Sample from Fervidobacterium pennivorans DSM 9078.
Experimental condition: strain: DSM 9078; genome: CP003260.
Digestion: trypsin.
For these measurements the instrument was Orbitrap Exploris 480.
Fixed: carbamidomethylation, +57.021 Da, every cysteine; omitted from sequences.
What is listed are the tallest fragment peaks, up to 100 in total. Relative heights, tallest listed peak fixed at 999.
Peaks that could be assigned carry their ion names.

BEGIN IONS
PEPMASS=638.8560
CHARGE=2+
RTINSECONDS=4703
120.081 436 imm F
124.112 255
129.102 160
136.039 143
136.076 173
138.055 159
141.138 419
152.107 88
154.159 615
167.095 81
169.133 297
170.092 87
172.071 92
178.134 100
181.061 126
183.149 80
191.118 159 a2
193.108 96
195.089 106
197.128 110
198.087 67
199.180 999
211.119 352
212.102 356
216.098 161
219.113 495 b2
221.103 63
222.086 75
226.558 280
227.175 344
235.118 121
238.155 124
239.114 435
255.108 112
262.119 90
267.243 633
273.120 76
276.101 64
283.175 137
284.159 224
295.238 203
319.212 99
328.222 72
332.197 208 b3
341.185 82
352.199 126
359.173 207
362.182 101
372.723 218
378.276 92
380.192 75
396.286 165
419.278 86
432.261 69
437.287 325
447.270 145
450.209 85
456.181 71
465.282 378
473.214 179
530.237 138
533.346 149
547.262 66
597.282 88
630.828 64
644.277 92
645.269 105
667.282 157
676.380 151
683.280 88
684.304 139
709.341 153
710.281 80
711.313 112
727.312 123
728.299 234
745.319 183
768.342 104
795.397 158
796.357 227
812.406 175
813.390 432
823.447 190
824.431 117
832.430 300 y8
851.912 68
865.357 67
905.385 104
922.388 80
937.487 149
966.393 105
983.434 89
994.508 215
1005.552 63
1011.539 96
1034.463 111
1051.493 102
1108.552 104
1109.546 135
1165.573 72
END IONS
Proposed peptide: AFLLPFKGGNNV
P(correct): 90%
Lower-ranked matches: none
Chemical formula: C61H93N15O15
Theoretical neutral mass: 1275.6976 Da
Precursor error: -0.1 ppm
Explained intensity: 9%
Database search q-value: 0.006
Organism: Fervidobacterium pennivorans
Precursor neutral mass: 1275.697 Da
Residues the ladder does not order: A1-F2, P5-V12